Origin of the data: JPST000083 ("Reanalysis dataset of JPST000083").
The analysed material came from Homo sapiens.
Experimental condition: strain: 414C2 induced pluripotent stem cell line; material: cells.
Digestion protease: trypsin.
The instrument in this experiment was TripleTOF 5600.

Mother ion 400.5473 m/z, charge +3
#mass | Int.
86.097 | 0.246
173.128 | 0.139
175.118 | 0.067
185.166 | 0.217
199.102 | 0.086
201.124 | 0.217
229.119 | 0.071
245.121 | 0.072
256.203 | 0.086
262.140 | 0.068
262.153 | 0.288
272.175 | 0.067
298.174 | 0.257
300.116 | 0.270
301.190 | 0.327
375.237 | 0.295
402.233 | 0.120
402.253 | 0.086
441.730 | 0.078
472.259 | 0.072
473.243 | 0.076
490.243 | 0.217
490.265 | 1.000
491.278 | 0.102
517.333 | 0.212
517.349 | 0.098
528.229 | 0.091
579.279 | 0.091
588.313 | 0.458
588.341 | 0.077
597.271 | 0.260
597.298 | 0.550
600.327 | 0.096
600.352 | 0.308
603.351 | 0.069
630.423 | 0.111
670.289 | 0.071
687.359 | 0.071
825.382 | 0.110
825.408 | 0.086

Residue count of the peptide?
Length: 11 residues.

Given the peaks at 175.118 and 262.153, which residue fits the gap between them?
The match is serine (S): gap 87.035, residue mass 87.032.

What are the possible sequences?
TPVPSDIDISR (99%)

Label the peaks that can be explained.
175.118 is y1+ +R, 262.153 is y2+ +S, 375.237 is y3+ +I, 490.265 is y4+ +D, 603.351 is y5+ +I, 298.174 is b3+ +TPV, 597.298 is b6+ +PSD, 825.408 is b8+ +ID, 245.121 is y2-NH3+, 472.259 is y4-H2O+, 473.243 is y4-NH3+, 579.279 is b6-H2O+, 173.128 is IS-CO internal, 201.124 is IS internal, 229.119 is DI internal, 86.097 is Imm-L/I

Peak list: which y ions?
y1, y2, y3, y4 and y5.

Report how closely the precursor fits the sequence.
The theoretical value, m/z 400.5471, yields a relative error of +0.6 ppm.

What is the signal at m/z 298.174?
The ion observed at m/z 298.174 is b3+. It represents the first 3 residues (TPV), charge 1+.

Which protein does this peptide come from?
C-1-tetrahydrofolate synthase, cytoplasmic (MTHFD1, P11586), residues 314 to 324.